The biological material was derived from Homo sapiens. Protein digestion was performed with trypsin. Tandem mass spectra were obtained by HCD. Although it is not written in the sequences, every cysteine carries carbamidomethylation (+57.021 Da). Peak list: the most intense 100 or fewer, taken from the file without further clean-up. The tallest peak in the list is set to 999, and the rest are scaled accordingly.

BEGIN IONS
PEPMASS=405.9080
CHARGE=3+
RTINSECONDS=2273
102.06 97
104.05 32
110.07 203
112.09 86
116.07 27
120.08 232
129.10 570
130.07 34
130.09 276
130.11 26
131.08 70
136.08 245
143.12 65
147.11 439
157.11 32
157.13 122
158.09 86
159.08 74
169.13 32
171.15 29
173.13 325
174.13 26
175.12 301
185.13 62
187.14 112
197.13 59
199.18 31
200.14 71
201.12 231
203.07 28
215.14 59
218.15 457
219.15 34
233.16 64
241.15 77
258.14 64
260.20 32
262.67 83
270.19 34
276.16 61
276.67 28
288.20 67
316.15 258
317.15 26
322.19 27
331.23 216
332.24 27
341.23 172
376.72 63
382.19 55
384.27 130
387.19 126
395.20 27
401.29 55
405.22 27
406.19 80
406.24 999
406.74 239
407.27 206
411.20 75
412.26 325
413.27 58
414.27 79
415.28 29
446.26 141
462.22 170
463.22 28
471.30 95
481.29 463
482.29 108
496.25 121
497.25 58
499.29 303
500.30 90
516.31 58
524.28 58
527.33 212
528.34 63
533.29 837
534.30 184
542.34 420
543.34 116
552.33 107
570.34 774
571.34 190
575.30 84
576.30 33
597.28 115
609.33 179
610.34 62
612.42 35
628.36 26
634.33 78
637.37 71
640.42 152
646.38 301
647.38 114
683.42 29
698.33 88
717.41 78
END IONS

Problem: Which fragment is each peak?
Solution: {"147.11": "y1 +K", "218.15": "y2 +A", "331.23": "y3 +I", "446.26": "y4 +D", "533.29": "y5 +S", "646.38": "y6 +L", "717.41": "y7 +A", "270.19": "b2 +RI", "341.23": "b3 +A", "412.26": "b4 +A", "570.34": "b6 +SA", "683.42": "b7 +L", "129.10": "y1-H2O", "130.09": "y1-NH3", "200.14": "y2-H2O", "201.12": "y2-NH3", "258.14": "y5-H2O++", "628.36": "y6-H2O", "481.29": "b5-H2O", "241.15": "b5-H2O++", "552.33": "b6-H2O", "276.67": "b6-H2O++", "384.27": "a4", "542.34": "a6", "131.08": "AS-CO internal", "157.13": "IA-CO internal", "159.08": "AS internal", "185.13": "IA internal", "203.07": "SD internal", "316.15": "LSD internal", "387.19": "ALSD internal", "112.09": "R-NH3 immonium", "130.11": "y1-H2O isotope", "219.15": "y2 isotope", "317.15": "LSD internal isotope", "332.24": "y3 isotope", "413.27": "b4 isotope", "482.29": "b5-H2O isotope", "534.30": "y5 isotope", "543.34": "a6 isotope", "571.34": "b6 isotope", "647.38": "y6 isotope"}

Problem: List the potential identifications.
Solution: RIAASALSDIAK (confidence 99%)

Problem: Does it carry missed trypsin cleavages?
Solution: Uncut after R1; total 1.

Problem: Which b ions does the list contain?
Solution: b2, b3, b4, b6 and b7.

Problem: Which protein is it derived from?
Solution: Sperm-associated antigen 6 (SPAG6, O75602), residues 185 to 196.

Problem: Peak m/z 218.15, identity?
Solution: m/z 218.15 is y2: the last 2 residues (AK), charge 1+.